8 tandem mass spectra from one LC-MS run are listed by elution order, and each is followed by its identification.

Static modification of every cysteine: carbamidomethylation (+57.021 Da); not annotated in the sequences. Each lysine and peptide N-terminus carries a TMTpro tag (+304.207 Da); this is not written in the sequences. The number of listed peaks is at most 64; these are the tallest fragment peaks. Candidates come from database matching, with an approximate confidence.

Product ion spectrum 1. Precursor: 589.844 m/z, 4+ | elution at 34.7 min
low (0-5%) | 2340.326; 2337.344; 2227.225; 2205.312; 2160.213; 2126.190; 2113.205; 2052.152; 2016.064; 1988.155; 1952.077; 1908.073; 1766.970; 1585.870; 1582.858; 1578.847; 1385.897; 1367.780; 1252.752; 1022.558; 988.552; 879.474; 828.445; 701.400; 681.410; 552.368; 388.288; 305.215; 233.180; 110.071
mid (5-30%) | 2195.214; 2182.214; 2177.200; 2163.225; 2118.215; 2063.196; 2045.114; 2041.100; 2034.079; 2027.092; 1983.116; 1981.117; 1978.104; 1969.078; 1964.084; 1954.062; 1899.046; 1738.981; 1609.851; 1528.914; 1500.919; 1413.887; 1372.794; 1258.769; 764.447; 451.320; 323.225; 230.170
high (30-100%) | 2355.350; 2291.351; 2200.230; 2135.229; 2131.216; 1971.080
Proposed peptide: KKEDDM(ox)ETK
Estimated probability: 0.90
Close rivals: none found
Monoisotopic mass: 2355.3462 Da
Peak assignments: {"1528.914": "b5", "1413.887": "b4", "451.320": "y1", "764.447": "y4-CH4SO", "1500.919": "a5", "552.368": "y2", "879.474": "y5-CH4SO", "305.215": "whole tag", "1385.897": "a4", "681.410": "y3", "828.445": "y4"}

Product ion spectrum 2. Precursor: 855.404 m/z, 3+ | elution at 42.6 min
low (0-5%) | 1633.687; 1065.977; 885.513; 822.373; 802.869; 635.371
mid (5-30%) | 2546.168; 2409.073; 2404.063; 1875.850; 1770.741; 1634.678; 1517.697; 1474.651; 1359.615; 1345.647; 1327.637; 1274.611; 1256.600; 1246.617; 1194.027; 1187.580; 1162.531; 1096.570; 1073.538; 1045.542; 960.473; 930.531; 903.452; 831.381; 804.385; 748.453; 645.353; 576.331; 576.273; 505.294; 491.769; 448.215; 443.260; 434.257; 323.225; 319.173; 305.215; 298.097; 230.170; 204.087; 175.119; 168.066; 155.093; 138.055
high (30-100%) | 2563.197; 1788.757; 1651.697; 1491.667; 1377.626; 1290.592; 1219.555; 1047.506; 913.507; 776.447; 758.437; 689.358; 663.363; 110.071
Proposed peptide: EAASIHCNSAGDSGVDLQEGSR
Estimated probability: 0.99
Close rivals: none found
Monoisotopic mass: 2563.1893 Da
Peak assignments: {"110.071": "Imm-H", "776.447": "b5", "663.363": "b4", "1047.506": "y10", "1219.555": "y12", "689.358": "y6", "913.507": "b6", "1651.697": "y16", "1290.592": "y13", "1491.667": "y15", "1377.626": "y14", "758.437": "b5-H2O", "1788.757": "y17", "1187.580": "b8", "1256.600": "b9-H2O", "1073.538": "b7", "1274.611": "b9", "1517.697": "b12", "960.473": "y9", "1045.542": "a7", "645.353": "b4-H2O", "576.331": "b3", "319.173": "y3", "1327.637": "b10-H2O", "804.385": "y7", "1246.617": "a9", "748.453": "a5", "1162.531": "y11", "1875.850": "b16", "1474.651": "y15-NH3", "434.257": "b1", "1770.741": "y17-H2O", "298.097": "internal HC", "175.119": "y1", "1345.647": "b10", "1359.615": "y14-H2O", "576.273": "y5", "505.294": "b2", "305.215": "whole tag", "1634.678": "y16-NH3", "448.215": "y4", "831.381": "b14^2", "903.452": "y8", "635.371": "a4", "1633.687": "y16-H2O", "885.513": "a6", "822.373": "b14-H2O^2", "802.869": "b13^2", "1065.977": "y21^2"}

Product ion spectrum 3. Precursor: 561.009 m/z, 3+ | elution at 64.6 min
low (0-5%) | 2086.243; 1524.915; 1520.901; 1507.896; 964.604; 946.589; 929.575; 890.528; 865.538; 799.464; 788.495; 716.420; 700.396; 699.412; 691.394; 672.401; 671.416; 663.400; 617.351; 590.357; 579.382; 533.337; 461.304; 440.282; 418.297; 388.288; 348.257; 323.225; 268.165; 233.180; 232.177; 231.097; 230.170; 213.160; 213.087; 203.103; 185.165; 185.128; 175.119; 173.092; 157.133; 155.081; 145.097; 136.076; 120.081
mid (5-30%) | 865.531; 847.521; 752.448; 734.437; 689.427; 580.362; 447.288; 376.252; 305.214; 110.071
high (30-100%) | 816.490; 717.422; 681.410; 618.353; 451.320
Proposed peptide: AANGVVLATEK
Estimated probability: 0.99
Close rivals: none found
Monoisotopic mass: 1680.0067 Da
Peak assignments: {"717.422": "b5", "618.353": "b4", "816.490": "b6", "451.320": "y1", "681.410": "y3", "752.448": "y4", "580.362": "y2", "689.427": "a5", "734.437": "y4-H2O", "447.288": "b2", "865.531": "y5", "847.521": "y5-H2O", "305.214": "whole tag", "376.252": "b1", "929.575": "b7", "185.165": "internal VL-CO", "213.160": "internal VL", "663.400": "y3-H2O", "700.396": "b5-NH3", "788.495": "a6", "203.103": "internal TE-CO", "173.092": "internal AT", "157.133": "internal LA-CO", "185.128": "internal LA", "799.464": "b6-NH3", "533.337": "a3", "946.589": "y6-H2O", "964.604": "y6", "590.357": "a4", "213.087": "internal TE-H2O", "348.257": "a1", "699.412": "b5-H2O", "231.097": "internal TE", "155.081": "internal AT-H2O", "145.097": "internal AT-CO"}

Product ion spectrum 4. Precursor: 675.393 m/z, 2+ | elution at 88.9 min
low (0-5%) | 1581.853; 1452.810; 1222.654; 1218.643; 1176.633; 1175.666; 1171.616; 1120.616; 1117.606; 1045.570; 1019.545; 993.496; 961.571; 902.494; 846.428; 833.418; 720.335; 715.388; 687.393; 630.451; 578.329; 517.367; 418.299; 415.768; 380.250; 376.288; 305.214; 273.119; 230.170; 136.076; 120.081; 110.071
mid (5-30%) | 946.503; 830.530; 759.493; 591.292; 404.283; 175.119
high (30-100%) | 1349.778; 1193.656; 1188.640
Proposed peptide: VLIEAMVDR
Estimated probability: 0.99
Close rivals: none found
Monoisotopic mass: 1348.7709 Da
Peak assignments: {"1349.778": "prec", "175.119": "y1", "946.503": "y8", "830.530": "b5", "591.292": "y5", "404.283": "b1", "759.493": "b4", "517.367": "b2", "1175.666": "b8", "961.571": "b6", "630.451": "b3", "833.418": "y7", "305.214": "whole tag", "376.288": "a1", "720.335": "y6", "273.119": "y2-NH3"}

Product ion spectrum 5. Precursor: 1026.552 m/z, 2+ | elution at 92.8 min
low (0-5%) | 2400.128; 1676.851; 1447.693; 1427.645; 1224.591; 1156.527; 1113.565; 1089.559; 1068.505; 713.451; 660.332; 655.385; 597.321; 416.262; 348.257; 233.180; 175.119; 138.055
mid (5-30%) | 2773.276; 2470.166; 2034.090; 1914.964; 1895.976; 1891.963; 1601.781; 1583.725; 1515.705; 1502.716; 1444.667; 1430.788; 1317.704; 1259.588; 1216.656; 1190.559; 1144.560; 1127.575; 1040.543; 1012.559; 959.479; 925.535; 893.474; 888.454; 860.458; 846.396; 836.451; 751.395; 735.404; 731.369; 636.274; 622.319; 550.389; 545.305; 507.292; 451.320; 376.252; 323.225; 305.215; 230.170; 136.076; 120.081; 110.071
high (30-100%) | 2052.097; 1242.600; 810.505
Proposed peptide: AMDLTGFSDPYVK
Estimated probability: 0.99
Close rivals: none found
Monoisotopic mass: 2051.0895 Da
Peak assignments: {"2052.097": "prec", "810.505": "y4", "1242.600": "b9", "451.320": "y1", "136.076": "Imm-Y", "622.319": "b3", "120.081": "Imm-F", "735.404": "b4", "836.451": "b5", "376.252": "b1", "1012.559": "y6", "550.389": "y2", "1040.543": "b7", "893.474": "b6", "1216.656": "y8", "1601.781": "b12", "305.215": "whole tag", "1502.716": "b11", "1317.704": "y9", "507.292": "b2", "1430.788": "y10", "1127.575": "b8", "925.535": "y5", "1224.591": "b9-H2O", "348.257": "a1", "1676.851": "y12", "713.451": "y3"}

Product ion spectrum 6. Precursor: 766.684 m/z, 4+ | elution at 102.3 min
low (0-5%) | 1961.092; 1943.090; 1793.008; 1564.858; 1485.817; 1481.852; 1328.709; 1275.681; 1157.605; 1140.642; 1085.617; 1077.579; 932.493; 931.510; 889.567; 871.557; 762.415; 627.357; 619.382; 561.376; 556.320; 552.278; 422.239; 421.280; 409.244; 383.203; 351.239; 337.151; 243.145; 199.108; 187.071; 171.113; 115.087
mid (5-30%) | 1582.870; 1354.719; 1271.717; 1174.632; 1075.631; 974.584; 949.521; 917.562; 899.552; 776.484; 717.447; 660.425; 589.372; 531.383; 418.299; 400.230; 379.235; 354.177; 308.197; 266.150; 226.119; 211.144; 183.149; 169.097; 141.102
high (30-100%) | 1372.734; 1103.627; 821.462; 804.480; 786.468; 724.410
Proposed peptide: LLEGSLGEPAPLPLPTPQQPPAGVPQR
Estimated probability: 0.99
Close rivals: none found
Monoisotopic mass: 3062.7089 Da
Peak assignments: {"821.462": "y8", "1103.627": "b8", "804.480": "b5", "1372.734": "y13", "724.410": "y7", "786.468": "b5-H2O", "1174.632": "y11", "1582.870": "y15", "974.584": "b7", "183.149": "internal PL-CO", "211.144": "internal PL", "660.425": "b3", "354.177": "internal PQQ", "917.562": "b6", "226.119": "internal PQ", "1271.717": "b10", "531.383": "b2", "400.230": "y3", "717.447": "b4", "949.521": "y9", "418.299": "b1", "169.097": "internal PA", "899.552": "b6-H2O", "379.235": "internal PAPL", "1354.719": "y13-H2O", "308.197": "internal PLP", "589.372": "internal PAPLPL", "1075.631": "a8", "141.102": "internal PA-CO", "776.484": "a5", "266.150": "internal PAP", "627.357": "y6", "421.280": "internal PLPL", "1157.605": "y11-NH3", "556.320": "y5", "187.071": "internal EG", "409.244": "internal PLPT", "552.278": "internal PTPQQ", "1275.681": "y12", "171.113": "internal LG", "932.493": "y9-NH3", "1485.817": "y14", "1564.858": "y15-H2O", "383.203": "y3-NH3", "1793.008": "y17", "422.239": "internal PPAGV", "199.108": "internal PT", "1481.852": "b12", "1077.579": "y10", "1943.090": "y19-H2O", "1085.617": "b8-H2O", "889.567": "a6", "619.382": "internal PLPLPT", "1961.092": "y19"}

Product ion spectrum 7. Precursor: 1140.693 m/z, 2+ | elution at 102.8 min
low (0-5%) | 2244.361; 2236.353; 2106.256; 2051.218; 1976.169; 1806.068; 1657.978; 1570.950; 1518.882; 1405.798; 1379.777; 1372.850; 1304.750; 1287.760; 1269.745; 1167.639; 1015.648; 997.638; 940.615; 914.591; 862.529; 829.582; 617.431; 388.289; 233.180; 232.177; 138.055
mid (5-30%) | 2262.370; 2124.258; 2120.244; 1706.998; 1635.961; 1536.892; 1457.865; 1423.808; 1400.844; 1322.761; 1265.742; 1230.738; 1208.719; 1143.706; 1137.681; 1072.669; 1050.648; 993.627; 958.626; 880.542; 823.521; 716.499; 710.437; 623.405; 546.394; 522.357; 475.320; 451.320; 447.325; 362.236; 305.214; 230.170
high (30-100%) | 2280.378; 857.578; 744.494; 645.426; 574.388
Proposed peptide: GLVAVITGGASGLGLSTAK
Estimated probability: 0.99
Close rivals: none found
Monoisotopic mass: 2279.3710 Da
Peak assignments: {"2280.378": "prec", "744.494": "b5", "645.426": "b4", "857.578": "b6", "574.388": "b3", "1423.808": "y13", "880.542": "y6", "710.437": "y4", "475.320": "b2", "451.320": "y1", "1322.761": "y12", "1536.892": "y14", "958.626": "b7", "1137.681": "y9", "623.405": "y3", "522.357": "y2", "1050.648": "y8", "1143.706": "b10", "1706.998": "y16", "362.236": "b1", "1072.669": "b9", "1635.961": "y15", "1400.844": "b13", "1265.742": "y11", "447.325": "a2", "716.499": "a5", "1230.738": "b11", "823.521": "y5", "993.627": "y7", "305.214": "whole tag", "1457.865": "b14", "1208.719": "y10", "546.394": "a3", "1570.950": "b15", "1287.760": "b12", "1015.648": "b8", "997.638": "b8-H2O", "1405.798": "y13-H2O", "1806.068": "y17", "1657.978": "b16", "940.615": "b7-H2O", "617.431": "a4", "829.582": "a6", "862.529": "y6-H2O", "1372.850": "a13", "1518.882": "y14-H2O", "1304.750": "y12-H2O", "1269.745": "b12-H2O"}

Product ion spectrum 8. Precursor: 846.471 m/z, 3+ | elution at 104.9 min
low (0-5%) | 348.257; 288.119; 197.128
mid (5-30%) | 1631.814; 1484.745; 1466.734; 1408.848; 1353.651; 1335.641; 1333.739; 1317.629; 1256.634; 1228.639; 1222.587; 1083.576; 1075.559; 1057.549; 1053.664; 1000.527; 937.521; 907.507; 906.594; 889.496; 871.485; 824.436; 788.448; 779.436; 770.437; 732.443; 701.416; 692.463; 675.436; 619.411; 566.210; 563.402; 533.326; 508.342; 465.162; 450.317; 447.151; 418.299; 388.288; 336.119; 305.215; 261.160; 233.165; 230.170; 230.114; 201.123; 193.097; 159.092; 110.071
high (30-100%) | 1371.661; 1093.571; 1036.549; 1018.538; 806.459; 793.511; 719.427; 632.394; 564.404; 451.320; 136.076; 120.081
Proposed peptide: IDVSSTEGYDLFITQLK
Estimated probability: 0.99
Close rivals: none found
Monoisotopic mass: 2536.3922 Da
Peak assignments: {"451.320": "y1", "793.511": "y4", "564.404": "y2", "1093.571": "b8", "1371.661": "b10", "136.076": "Imm-Y", "719.427": "b4", "1036.549": "b7", "632.394": "b3", "120.081": "Imm-F", "1018.538": "b7-H2O", "806.459": "b5", "906.594": "y5", "907.507": "b6", "692.463": "y3", "1484.745": "b11", "788.448": "b5-H2O", "533.326": "b2", "889.496": "b6-H2O", "1256.634": "b9", "1053.664": "y6", "675.436": "y3-NH3", "1075.559": "b8-H2O", "418.299": "b1", "336.119": "internal GYD", "233.165": "internal LF-CO", "1353.651": "b10-H2O", "465.162": "internal EGYD", "305.215": "whole tag", "230.114": "internal TQ", "261.160": "internal LF", "701.416": "b4-H2O", "1228.639": "a9", "1631.814": "b12", "1466.734": "b11-H2O", "288.119": "internal TEG"}

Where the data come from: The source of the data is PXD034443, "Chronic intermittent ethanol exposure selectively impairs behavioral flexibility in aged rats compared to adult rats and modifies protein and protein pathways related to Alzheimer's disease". The specimen is from Rattus norvegicus. Conditions of this sample: material: hippocampus; time: young adult (8 weeks old at start); tmt mix: ethanol gavage and water gavage rats; fraction: 6. Proteolysis was carried out with trypsin. The experiment used Q Exactive HF as its mass spectrometer.